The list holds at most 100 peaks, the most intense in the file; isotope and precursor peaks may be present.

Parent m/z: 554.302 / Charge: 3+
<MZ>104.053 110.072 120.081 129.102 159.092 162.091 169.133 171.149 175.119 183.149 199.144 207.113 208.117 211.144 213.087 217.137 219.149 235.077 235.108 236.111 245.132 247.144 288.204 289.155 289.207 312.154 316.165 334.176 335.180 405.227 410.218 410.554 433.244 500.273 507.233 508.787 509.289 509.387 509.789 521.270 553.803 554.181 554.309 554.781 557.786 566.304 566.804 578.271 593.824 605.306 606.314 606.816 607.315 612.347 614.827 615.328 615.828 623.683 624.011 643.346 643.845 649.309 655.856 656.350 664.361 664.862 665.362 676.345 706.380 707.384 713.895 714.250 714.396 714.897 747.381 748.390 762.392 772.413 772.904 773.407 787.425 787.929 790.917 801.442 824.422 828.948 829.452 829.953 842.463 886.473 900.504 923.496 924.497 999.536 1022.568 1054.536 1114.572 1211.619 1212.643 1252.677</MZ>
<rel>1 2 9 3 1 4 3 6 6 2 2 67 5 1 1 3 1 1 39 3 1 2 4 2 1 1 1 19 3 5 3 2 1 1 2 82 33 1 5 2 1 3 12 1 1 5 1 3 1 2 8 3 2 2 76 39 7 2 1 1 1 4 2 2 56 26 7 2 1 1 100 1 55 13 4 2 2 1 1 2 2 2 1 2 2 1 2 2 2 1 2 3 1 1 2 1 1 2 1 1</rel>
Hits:
  SFVVPDLRAAAEVMR - 99%
Chemical formula: C73H121N21O21S; Calculated monoisotopic mass: 1659.8767 Da; Bond coverage: 11 of 14; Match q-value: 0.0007; From protein: LUD domain-containing protein (Amuc_1287, B2URM7); Protein positions: 21-35; Organism: Akkermansia muciniphila; Neutral mass: 1659.884 Da
Annotated peaks:
- Imm-M, 104.053
- Imm-F, 120.081
- int VV-CO, 171.149
- y1+, 175.119
- int VV, 199.144
- a2+, 207.113
- a2+ 13C, 208.117
- int PD, 213.087
- int FV-CO, 219.149
- b2+, 235.108
- b2+ 13C, 236.111
- int FV, 247.144
- int VPD, 312.154
- b3-H2O+, 316.165
- b3+, 334.176
- b3+ 13C, 335.180
- y3+, 405.227
- b4+, 433.244
- y9-NH3++, 500.273
- y9++, 508.787
- y9++ 13C, 509.289
- y9++ 13C2, 509.789
- y10-NH3++, 557.786
- y10++, 566.304
- y10++ 13C, 566.804
- y5+, 605.306
- y11-NH3++, 606.314
- y11-NH3++ 13C, 606.816
- y11-NH3++ 13C2, 607.315
- y11++, 614.827
- y11++ 13C, 615.328
- y11++ 13C2, 615.828
- y12++, 664.361
- y12++ 13C, 664.862
- y12++ 13C2, 665.362
- y6+, 676.345
- y13++, 713.895
- y13++ 13C, 714.396
- y13++ 13C2, 714.897
- y7+, 747.381
- y7+ 13C, 748.390
- y14++, 787.425
- y14++ 13C, 787.929
- y9-NH3+, 999.536
- y10-NH3+, 1114.572
- y11-NH3+, 1211.619

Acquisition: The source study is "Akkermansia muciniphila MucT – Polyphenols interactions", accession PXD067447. This sample is of Akkermansia muciniphila ATCC BAA-835 origin. The sample: strain: MucT (ATCC BAA-835); material: cells; medium: basal medium; treatment: vehicle control; time: 12 h. For digestion, trypsin was used. Spectra from Orbitrap Exploris 480, fragmentation method HCD.